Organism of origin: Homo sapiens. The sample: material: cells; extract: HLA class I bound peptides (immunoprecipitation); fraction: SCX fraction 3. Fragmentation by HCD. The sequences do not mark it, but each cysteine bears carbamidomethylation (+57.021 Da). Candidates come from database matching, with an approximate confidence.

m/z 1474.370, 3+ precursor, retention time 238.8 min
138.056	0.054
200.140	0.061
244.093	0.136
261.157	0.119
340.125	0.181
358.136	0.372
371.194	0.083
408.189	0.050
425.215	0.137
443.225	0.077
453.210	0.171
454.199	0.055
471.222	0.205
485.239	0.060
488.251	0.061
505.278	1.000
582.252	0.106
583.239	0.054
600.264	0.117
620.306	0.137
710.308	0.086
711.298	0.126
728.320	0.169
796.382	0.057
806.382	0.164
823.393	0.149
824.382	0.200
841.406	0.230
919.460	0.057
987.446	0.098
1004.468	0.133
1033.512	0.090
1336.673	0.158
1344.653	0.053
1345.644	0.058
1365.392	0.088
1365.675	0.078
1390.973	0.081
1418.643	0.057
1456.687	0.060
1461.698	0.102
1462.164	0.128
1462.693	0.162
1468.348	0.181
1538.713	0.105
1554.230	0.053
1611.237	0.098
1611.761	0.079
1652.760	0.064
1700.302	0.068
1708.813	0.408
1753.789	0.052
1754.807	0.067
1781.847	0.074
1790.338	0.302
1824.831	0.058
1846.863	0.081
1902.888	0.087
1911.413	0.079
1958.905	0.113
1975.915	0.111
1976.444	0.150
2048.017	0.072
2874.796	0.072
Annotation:
261.16: y2 +NK
505.28: y4 +PF
620.31: y5 +D
806.38: y6 +W
919.46: y7 +I
1033.51: y8 +N
1336.67: y11 +GFV
1538.71: y13 +SD
1652.76: y15 +GG
1753.79: y16 +T
1824.83: y17 +A
1418.64: y25^2
1462.16: y26^2 +S
1554.23: y28^2 +AI
1611.24: y29^2 +N
1911.41: y34^2
1975.92: y35^2 +E
244.09: b2 +EN
358.14: b3 +N
471.22: b4 +I
600.26: b5 +E
728.32: b6 +Q
841.41: b7 +I
1004.47: b8 +Y
1958.91: b35^2
488.25: y4-17
1700.30: y31-18^2
1781.85: y32-18^2
1902.89: y34-17^2
340.13: b3-18
453.21: b4-18
454.20: b4-17
582.25: b5-18
583.24: b5-17
710.31: b6-18
711.30: b6-17
823.39: b7-18
824.38: b7-17
987.45: b8-17
443.23: a4
1468.35: parent-18^3
371.19: internal IEQ
1754.81: y16+i
Best hit: ENNIEQIYPVNAISFHNIHN(+0.98)TFATGGSDGFVNIWDPFNK, 0.45; else ENNIEQIYPVNAISFHN(+0.98)IHNTFATGGSDGFVNIWDPFNK, 0.45
The site of the modification is ambiguous.
Protein: Mitotic checkpoint protein BUB3 (BUB3, O43684)
Organism: Homo sapiens